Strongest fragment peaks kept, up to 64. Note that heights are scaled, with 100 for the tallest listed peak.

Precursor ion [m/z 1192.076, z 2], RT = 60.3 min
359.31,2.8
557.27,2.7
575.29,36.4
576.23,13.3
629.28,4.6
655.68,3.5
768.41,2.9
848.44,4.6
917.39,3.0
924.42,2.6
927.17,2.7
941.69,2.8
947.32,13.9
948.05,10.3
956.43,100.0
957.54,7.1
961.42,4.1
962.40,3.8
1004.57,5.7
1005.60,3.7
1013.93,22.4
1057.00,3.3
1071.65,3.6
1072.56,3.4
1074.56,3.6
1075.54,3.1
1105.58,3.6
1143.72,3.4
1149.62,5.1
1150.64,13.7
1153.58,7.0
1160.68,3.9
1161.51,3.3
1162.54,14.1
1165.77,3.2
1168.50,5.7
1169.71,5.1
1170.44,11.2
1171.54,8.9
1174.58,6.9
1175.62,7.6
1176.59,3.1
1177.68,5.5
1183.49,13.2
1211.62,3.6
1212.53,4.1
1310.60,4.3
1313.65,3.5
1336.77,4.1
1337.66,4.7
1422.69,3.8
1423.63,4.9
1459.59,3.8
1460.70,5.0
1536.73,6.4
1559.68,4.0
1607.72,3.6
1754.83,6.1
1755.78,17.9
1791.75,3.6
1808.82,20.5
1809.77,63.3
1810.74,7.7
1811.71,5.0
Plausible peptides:
  C[Nethylmaleimide]EDRPVVFTHLLASDSESPR - 0.99
Elemental formula: C102H159N29O35S | Bond coverage: 11 of 19 | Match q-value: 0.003 | Protein: UPF0598 protein C8orf82 homolog (Q8VE95) | Taxon: Mus musculus | Observed mass: 2382.137 Da
Peak annotations:
359.31,2.8 y3
557.27,2.7 y5-H2O
575.29,36.4 y5
576.23,13.3 y5 M+1
629.28,4.6 b4
655.68,3.5 ?
768.41,2.9 ?
848.44,4.6 y8
917.39,3.0 ?
924.42,2.6 b7
927.17,2.7 ?
941.69,2.8 ?
947.32,13.9 y17-H2O++ or y17-NH3++
948.05,10.3 ?
956.43,100.0 y17++
957.54,7.1 ?
961.42,4.1 y9
962.40,3.8 ?
1004.57,5.7 ?
1005.60,3.7 ?
1013.93,22.4 y18++
1057.00,3.3 ?
1071.65,3.6 b8
1072.56,3.4 ?
1074.56,3.6 y10
1075.54,3.1 ?
1105.58,3.6 ?
1143.72,3.4 ?
1149.62,5.1 ?
1150.64,13.7 ?
1153.58,7.0 ?
1160.68,3.9 ?
1161.51,3.3 ?
1162.54,14.1 ?
1165.77,3.2 ?
1168.50,5.7 ?
1169.71,5.1 ?
1170.44,11.2 ?
1171.54,8.9 ?
1174.58,6.9 ?
1175.62,7.6 ?
1176.59,3.1 ?
1177.68,5.5 ?
1183.49,13.2 ?
1211.62,3.6 y11
1212.53,4.1 ?
1310.60,4.3 ?
1313.65,3.5 ?
1336.77,4.1 ?
1337.66,4.7 ?
1422.69,3.8 b11
1423.63,4.9 ?
1459.59,3.8 y13
1460.70,5.0 ?
1536.73,6.4 ?
1559.68,4.0 ?
1607.72,3.6 ?
1754.83,6.1 y16
1755.78,17.9 ?
1791.75,3.6 b15-NH3
1808.82,20.5 b15
1809.77,63.3 ?
1810.74,7.7 ?
1811.71,5.0 ?

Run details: Material from Mus musculus was analysed. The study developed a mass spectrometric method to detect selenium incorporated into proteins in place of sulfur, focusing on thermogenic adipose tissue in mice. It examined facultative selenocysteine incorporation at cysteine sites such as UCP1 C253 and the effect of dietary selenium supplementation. Enzyme: trypsin. Note that the data were acquired on LTQ Orbitrap Velos with CID fragmentation. Fragments were measured at unit resolution, so match them within 0.5 m/z.